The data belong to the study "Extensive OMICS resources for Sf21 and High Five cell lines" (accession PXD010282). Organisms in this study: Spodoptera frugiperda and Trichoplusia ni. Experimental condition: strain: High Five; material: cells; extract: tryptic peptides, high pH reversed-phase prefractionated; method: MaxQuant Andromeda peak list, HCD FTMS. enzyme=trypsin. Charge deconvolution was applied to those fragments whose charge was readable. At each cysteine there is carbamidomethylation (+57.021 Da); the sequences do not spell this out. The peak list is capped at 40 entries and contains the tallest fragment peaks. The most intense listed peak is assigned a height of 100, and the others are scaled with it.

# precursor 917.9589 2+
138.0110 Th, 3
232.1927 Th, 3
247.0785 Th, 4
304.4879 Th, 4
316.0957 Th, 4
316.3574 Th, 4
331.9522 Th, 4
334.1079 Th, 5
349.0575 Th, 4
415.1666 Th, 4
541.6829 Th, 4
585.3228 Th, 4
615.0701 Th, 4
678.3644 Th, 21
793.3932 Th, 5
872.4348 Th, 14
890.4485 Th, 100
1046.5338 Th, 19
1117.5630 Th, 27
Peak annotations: {"y6": 678.3644, "y7 +N(+0.98)": 793.3932, "y8 +P": 890.4485, "y10 +GV": 1046.5338, "y11 +A": 1117.5630, "b2 +MD": 247.0785, "b3 +S": 334.1079, "y8-H2O": 872.4348, "b3-H2O": 316.0957, "b4-H2O": 415.1666}
Proposed sequence: MDSVATLAGVPN(+0.98)TELTSK
Probability: 0.90
Runners-up: -
Mods: deamidation on N12; Elemental formula: C77H131N19O30S; Matched intensity: 86%; Bonds covered: 7 of 17; Protein match: Probable elongation factor 1-delta isoform X1 (LOC113496314, A0A7E5VSF0); Precursor neutral mass: 1833.903 Da; Order not shown by the fragments: M1-D2, V4-L7, G9-V10, T13-K18